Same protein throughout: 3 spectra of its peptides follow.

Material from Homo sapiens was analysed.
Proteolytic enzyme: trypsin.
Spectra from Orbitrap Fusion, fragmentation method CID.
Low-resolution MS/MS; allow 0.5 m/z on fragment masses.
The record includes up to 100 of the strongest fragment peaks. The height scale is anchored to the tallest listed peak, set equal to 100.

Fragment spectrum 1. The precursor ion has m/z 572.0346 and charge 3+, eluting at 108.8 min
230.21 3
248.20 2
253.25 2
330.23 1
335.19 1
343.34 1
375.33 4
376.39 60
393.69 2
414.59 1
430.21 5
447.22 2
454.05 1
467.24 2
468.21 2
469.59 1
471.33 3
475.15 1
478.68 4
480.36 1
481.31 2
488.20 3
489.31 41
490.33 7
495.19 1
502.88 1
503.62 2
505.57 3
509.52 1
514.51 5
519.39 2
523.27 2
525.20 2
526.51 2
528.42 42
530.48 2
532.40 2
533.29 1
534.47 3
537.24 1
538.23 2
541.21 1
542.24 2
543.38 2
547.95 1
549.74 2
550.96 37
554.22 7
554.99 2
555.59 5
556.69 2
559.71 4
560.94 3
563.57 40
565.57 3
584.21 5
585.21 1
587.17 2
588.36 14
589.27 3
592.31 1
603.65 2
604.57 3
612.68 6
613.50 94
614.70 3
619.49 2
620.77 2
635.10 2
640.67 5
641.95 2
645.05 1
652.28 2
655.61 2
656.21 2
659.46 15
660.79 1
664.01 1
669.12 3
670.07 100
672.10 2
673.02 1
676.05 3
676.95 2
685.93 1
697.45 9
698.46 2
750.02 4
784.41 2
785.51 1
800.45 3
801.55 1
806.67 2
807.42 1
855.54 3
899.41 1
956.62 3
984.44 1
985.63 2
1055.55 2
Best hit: [TMT6plex]-LAK[Acetyl]LSDGVAVLK[TMT6plex]
Estimated probability: 0.99
Interpreted peaks: y1+ 376.39, y2-H2O+ 471.33, y2+ 489.31, y2+ 13C 490.33, b8++ 528.42, b9++ 563.57, y3+ 588.36, y3+ 13C 589.27, b10++ 613.50, y4+ 659.46, b11++ 670.07, b4+ 697.45, b4+ 13C 698.46, b5+ 784.41, b5+ 13C 785.51, b7+ 956.62

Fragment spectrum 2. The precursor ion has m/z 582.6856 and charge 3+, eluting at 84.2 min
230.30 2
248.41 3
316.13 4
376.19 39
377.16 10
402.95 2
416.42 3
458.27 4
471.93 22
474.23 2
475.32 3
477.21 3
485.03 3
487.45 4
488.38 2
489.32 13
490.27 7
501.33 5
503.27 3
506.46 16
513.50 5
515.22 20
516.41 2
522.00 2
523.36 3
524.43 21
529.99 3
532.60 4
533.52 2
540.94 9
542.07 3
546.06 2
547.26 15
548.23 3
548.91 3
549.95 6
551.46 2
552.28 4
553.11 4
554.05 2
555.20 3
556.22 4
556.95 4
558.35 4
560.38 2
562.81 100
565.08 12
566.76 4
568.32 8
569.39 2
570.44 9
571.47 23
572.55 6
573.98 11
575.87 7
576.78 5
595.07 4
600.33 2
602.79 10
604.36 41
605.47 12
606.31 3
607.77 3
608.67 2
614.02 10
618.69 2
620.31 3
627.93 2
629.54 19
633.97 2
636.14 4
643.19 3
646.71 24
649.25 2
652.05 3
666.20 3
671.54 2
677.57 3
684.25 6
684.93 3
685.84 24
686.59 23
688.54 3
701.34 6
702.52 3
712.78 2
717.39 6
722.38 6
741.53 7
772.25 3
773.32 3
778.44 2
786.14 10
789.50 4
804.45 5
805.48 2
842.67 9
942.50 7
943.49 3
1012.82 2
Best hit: [TMT6plex]-DGVTVAK[Acetyl]SIDLK[TMT6plex]
Estimated probability: 0.99
Interpreted peaks: y1+ 376.19, y1+ 13C 377.16, b7++ 471.93, y2+ 489.32, b3+ 501.33, b8-H2O++ 506.46, b8++ 515.22, b9-H2O++ 562.81, y3+ 604.36, y3+ 13C 605.47, b10++ 629.54, b11++ 685.84, y4+ 717.39, y5+ 804.45, y5+ 13C 805.48, b7+ 942.50, b7+ 13C 943.49

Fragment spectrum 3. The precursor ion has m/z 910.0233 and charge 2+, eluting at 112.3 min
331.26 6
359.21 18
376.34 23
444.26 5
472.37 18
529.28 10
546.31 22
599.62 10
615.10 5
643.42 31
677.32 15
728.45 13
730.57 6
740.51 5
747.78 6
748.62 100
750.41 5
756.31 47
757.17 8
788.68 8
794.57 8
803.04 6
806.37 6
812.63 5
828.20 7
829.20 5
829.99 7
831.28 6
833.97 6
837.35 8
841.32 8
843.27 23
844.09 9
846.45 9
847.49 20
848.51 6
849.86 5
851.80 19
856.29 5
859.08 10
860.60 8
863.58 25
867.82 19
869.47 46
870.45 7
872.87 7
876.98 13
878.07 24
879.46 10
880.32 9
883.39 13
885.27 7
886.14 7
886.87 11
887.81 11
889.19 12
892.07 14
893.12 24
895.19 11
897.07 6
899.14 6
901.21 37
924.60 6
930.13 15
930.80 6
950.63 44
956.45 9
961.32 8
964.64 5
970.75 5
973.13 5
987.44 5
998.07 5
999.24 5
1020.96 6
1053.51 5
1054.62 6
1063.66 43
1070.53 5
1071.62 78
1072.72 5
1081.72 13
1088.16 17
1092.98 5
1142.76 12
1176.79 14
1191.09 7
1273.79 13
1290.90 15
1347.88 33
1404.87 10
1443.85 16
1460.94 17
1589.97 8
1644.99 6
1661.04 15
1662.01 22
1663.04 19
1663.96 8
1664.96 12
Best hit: [TMT6plex]-EIGNIISDAMK[Acetyl]K[TMT6plex]
Estimated probability: 0.99
Interpreted peaks: a1+ 331.26, b1+ 359.21, y1+ 376.34, b2+ 472.37, b3+ 529.28, y2+ 546.31, b4+ 643.42, a5+ 728.45, y4-H2O+ 730.57, y4+ 748.62, y5-NH3+ 846.45, y5+ 863.58, b6+ 869.47, b6+ 13C 870.45, p-H2O++ 901.21, y6+ 950.63, b8-NH3+ 1054.62, y7+ 1063.66, b8+ 1071.62, b8+ 13C 1072.72, b9+ 1142.76, y8+ 1176.79, b10+ or y9-NH3+ 1273.79, y9+ 1290.90, y10+ 1347.88, b11+ 1443.85, y11+ 1460.94

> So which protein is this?
60 kDa heat shock protein, mitochondrial (HSPD1, P10809).

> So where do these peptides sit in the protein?
DGVTVAKSIDLK (76-87), EIGNIISDAMKK (181-192), LAKLSDGVAVLK (394-405).

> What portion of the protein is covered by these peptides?
36 of 573 residues, which is 6%.